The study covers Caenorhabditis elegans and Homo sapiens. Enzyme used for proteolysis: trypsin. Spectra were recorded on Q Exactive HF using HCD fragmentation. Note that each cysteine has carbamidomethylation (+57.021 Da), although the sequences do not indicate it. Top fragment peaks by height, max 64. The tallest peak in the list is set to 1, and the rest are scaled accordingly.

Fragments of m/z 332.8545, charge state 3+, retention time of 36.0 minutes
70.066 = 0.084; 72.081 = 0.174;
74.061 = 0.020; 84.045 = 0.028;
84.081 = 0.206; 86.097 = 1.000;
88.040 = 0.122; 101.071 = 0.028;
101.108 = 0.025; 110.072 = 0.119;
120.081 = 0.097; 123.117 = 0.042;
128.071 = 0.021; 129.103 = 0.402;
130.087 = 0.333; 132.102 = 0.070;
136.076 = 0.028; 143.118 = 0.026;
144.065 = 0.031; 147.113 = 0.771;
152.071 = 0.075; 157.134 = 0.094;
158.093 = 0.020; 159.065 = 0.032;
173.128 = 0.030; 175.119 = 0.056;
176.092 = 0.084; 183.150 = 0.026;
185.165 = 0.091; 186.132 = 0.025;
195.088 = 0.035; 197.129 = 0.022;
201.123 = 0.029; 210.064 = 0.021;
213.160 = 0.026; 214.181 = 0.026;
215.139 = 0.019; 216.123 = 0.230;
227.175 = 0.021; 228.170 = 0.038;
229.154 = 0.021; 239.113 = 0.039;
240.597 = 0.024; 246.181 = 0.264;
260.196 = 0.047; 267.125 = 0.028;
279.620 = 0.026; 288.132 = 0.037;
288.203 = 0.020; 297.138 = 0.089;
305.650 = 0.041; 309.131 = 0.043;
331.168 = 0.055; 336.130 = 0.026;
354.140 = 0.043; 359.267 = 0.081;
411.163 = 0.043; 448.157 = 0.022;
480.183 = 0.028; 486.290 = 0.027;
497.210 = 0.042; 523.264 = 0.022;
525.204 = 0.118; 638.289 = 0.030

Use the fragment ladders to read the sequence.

The precursor is at m/z 332.8545, its charge is 3+, and its neutral mass is 995.542 Da.

With water plus a proton (19.018) as the starting point, the y ladder from the C-terminus reads:
y1 147.113: +128.095 = K
y2 246.181: +99.068 = V
y3 359.267: +113.086 = L/I
From: last y ion; to: whole peptide (MH+); difference: 637.28 = residues not identified by this step

From the N-terminus, the b series, with one proton (1.007) as its origin:
b 354.140: +353.133 = residues not identified by this step
b 411.163: +57.023 = G
b 525.204: +114.041 = N
b 638.289: +113.085 = L/I
From the final b ion to the full peptide (MH+, water subtracted): 340.25 = residues not identified by this step

Combined: <353.133>GNLLVK. These steps give only the mass of each gap. L = Leu or Ile.

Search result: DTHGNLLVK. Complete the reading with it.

353.133 = DTH (calculated 353.134)
Its calculated mass is 995.540 Da, and the precursor gives 995.542.

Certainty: very high
Annotated peaks:
72.081  Imm-V
74.061  y1++
84.081  Imm-K-NH3
86.097  Imm-L/I
88.040  a1+
101.108  Imm-K
110.072  Imm-H
129.103  y1-H2O+
130.087  y1-NH3+
147.113  y1+
185.165  int. LV-CO
195.088  int. HG
213.160  int. LV
227.175  int. LL
228.170  y2-H2O+
229.154  y2-NH3+
239.113  int. TH
246.181  y2+
309.131  int. HGN
336.130  b3-H2O+
354.140  b3+
359.267  y3+
411.163  b4+
497.210  a5+
525.204  b5+
638.289  b6+